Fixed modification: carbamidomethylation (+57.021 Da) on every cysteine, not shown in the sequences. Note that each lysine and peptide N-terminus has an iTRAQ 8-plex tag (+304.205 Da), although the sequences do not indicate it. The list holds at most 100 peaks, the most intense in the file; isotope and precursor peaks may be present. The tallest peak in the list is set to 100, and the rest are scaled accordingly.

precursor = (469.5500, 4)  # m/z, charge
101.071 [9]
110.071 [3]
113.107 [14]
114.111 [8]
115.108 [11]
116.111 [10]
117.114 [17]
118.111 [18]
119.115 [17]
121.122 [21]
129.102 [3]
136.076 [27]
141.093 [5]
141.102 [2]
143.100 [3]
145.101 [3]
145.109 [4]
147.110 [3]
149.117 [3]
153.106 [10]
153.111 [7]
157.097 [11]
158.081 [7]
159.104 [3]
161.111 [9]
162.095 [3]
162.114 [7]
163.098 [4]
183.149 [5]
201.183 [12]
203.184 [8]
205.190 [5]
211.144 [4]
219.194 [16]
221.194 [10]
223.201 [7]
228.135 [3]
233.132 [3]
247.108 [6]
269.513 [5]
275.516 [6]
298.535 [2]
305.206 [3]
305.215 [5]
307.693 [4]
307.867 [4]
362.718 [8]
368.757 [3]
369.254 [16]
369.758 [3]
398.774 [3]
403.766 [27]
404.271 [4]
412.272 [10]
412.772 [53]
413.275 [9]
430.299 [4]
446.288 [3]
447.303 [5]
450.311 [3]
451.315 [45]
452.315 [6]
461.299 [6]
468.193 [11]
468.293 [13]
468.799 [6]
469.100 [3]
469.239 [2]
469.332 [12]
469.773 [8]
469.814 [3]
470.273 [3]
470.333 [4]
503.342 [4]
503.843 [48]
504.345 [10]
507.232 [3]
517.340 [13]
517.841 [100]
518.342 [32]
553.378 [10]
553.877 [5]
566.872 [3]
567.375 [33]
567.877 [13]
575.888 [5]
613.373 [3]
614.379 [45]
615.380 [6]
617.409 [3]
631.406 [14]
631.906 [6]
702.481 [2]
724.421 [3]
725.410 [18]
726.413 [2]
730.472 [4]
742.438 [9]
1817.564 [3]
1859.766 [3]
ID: KSPLVQYK
Assignment confidence: 99%
Modified residues: only the fixed ones
Calculated monoisotopic mass: 1874.1757 Da
Intensity explained: 61%
Backbone bonds with an ion: 7 of 7
Observed mass: 1874.171 Da
Residues the ladder does not order: none
Assigned peaks: 101.071 immonium Q, 113.107 reporter ion, 114.111 reporter ion, 115.108 reporter ion, 116.111 reporter ion, 117.114 reporter ion, 118.111 reporter ion, 119.115 reporter ion, 121.122 reporter ion, 136.076 immonium Y, 183.149 internal-PL-CO, 211.144 internal-PL, 228.135 internal-VQ, 305.215 whole tag, 307.693 y2 2+, 369.254 b1 2+, 369.758 b1 2+ iso1, 403.766 b2-H2O 2+, 404.271 b2-H2O 2+ iso1, 412.772 b2 2+, 413.275 b2 2+ iso1, 451.315 y1, 452.315 y1 iso1, 461.299 b3 2+, 517.841 b4 2+, 518.342 b4 2+ iso1, 567.375 b5 2+, 567.877 b5 2+ iso1, 614.379 y2, 615.380 y2 iso1, 631.406 b6 2+, 631.906 b6 2+ iso1, 724.421 y3-H2O, 725.410 y3-NH3, 726.413 y3-NH3 iso1, 742.438 y3

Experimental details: The sample was sourced from Phaeodactylum tricornutum. The sample: material: cells; fraction: fraction 3. The experiment used LTQ Orbitrap Velos as its mass spectrometer.